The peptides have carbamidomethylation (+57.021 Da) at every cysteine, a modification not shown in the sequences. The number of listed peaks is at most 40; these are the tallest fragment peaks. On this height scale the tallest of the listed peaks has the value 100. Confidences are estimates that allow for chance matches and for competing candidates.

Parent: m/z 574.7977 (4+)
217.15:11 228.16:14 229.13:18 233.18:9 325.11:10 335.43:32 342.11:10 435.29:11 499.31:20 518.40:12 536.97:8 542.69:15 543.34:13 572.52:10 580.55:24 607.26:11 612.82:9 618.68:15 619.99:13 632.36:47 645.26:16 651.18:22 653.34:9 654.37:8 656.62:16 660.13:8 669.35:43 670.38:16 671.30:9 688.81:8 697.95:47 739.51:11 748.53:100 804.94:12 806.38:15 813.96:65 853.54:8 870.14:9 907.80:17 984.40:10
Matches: {"ESLNNLMTMLNKTHPHFIR": "99%"}
Modified residues: none | Mass error: +0.0 ppm | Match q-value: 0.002 | Protein: Myosin-4 (unc-54, P02566) | Neutral mass: 2295.162 Da | Stretches of unproven order: E1-S2, L6-T13, P15-H16, F17-R19
Interpreted peaks: y5 = 669.35; y5^2+ = 335.43; y14^3+ = 580.55; y5 isotope = 670.38; y16^3+ = 656.62; y15^3+ = 618.68; y6 = 806.38; y3 = 435.29; b2 = 217.15; y16^2+ = 984.40; b6-H2O = 653.34; y14^2+ = 870.14

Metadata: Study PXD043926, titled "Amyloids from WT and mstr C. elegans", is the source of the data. Derived from Caenorhabditis elegans. Proteolysis: trypsin. MS instrument: Orbitrap Fusion Lumos | fragmentation: HCD. Fragments were measured at unit resolution, so match them within 0.5 m/z.